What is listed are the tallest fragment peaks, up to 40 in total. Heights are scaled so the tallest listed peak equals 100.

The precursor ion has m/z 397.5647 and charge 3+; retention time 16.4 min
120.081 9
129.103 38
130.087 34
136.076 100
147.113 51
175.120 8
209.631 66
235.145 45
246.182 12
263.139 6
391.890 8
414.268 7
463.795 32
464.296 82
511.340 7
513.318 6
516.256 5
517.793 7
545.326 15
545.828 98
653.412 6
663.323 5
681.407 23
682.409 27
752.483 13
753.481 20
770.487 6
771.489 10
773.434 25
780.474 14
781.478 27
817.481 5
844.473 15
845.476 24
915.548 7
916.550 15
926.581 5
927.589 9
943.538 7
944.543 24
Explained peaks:
imm F	120.081
y1	175.120
y3++	209.631
parent-NH3+++	391.890
b5	511.340
y4-NH3	516.256
y9++	517.793
y5-NH3	663.323
b7	773.434
Leading candidate: RLGAIFDSRR
Confidence in the match: very likely
Modifications: none | Calculated mass: 1189.6680 Da | Error: +3.6 ppm

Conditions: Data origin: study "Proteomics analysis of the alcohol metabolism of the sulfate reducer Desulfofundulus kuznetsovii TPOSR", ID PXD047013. Taxonomy: Desulfofundulus sp. TPOSR. Peptides were produced with trypsin as the protease. The instrument was Orbitrap Exploris 480, and the fragmentation method was HCD.